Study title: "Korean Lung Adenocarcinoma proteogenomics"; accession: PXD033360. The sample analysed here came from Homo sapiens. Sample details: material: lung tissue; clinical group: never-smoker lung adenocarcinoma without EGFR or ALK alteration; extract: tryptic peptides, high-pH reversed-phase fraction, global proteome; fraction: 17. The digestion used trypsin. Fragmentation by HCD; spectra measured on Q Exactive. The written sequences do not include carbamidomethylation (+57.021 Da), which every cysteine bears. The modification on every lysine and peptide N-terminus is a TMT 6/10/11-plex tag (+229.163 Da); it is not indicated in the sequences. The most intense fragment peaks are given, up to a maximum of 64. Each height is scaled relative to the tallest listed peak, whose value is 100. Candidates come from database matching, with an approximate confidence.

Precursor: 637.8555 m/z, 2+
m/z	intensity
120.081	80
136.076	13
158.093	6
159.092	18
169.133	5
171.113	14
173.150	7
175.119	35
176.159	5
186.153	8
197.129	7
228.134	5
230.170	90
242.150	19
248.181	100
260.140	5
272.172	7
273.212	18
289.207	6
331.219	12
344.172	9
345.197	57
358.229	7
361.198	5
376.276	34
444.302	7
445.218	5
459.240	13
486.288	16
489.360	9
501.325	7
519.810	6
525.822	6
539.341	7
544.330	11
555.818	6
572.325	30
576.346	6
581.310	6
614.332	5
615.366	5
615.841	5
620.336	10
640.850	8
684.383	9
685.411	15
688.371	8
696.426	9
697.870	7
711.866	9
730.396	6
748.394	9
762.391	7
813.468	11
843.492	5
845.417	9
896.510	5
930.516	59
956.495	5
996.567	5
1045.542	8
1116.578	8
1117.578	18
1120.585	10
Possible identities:
* N(+0.98)NIIQTWR (99%)
Chemical formula: C54[13C]4H92N15[15N]O16; Calculated monoisotopic mass: 1273.6982 Da; Precursor mass error: -1.4 ppm; Species: Homo sapiens; Precursor neutral mass: 1273.696 Da
Labelled peaks: 158.093 -> y1-NH3 | 159.092 -> Imm-W | 175.119 -> y1 | 230.170 -> cleaved tag | 344.172 -> y2-NH3 | 345.197 -> b1 | 361.198 -> y2 | 445.218 -> y3-NH3 | 459.240 -> b2 | 544.330 -> a3 | 572.325 -> b3 | 685.411 -> b4 | 813.468 -> b5 | 896.510 -> b6-H2O | 930.516 -> y7